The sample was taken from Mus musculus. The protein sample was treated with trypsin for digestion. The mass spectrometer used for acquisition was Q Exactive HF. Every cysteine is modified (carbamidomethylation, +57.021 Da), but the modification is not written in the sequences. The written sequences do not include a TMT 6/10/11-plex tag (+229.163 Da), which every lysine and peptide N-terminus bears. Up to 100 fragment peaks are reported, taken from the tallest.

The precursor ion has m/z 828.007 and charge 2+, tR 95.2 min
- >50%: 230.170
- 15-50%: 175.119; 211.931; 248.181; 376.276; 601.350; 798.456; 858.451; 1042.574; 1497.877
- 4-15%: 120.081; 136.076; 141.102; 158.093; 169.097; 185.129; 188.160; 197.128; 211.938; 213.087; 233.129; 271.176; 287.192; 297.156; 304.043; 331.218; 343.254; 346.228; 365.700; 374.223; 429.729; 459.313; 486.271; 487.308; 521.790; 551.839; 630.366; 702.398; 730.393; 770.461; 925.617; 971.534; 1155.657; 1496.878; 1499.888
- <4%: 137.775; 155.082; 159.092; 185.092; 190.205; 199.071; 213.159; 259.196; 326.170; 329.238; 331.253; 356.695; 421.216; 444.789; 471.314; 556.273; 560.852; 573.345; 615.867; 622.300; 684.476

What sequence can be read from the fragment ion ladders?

The precursor m/z of 828.007 at charge 2+ translates to a neutral mass of 1653.999 Da.

y ladder (C-terminus first), start = water + proton (19.018):
y1 175.119: +156.101 = R
y(n) 684.476: +509.357 = a gap (residues unknown)
y(n) 925.617: +241.141 = a gap (could be L/I + Q, in either order)
MH+ - last y ion: 729.39 = a gap (residues unknown)

b ladder, read from the N-terminal end, beginning with a proton (1.007):
b1 287.192: +286.185 = G with the terminal +229.16
b2 374.223: +87.031 = S
b3 487.308: +113.085 = L/I
b4 601.350: +114.042 = N
b5 730.393: +129.043 = E
b6 858.451: +128.058 = Q
b7 971.534: +113.083 = L/I
b8 1042.574: +71.040 = A
b9 1155.657: +113.083 = L/I

From b 1155.657, y 175.119 and the neutral mass: 325.24 = a gap (residues unknown)

From these steps alone: GSLNEQLAL<gap 325.24>R. Read L as L or I.

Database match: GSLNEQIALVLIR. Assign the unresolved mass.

- VLI: calculated 325.237, observed 325.24
The whole peptide comes to 1653.998 Da, against 1653.999 measured.

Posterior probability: 0.99
Annotation:
158.093: y1-NH3
175.119: y1
230.170: whole tag
259.196: a1
271.176: y2-NH3
287.192: b1
346.228: a2
374.223: b2
459.313: a3
487.308: b3
601.350: b4
684.476: y6
702.398: a5
730.393: b5
858.451: b6
925.617: y8
971.534: b7
1042.574: b8
1155.657: b9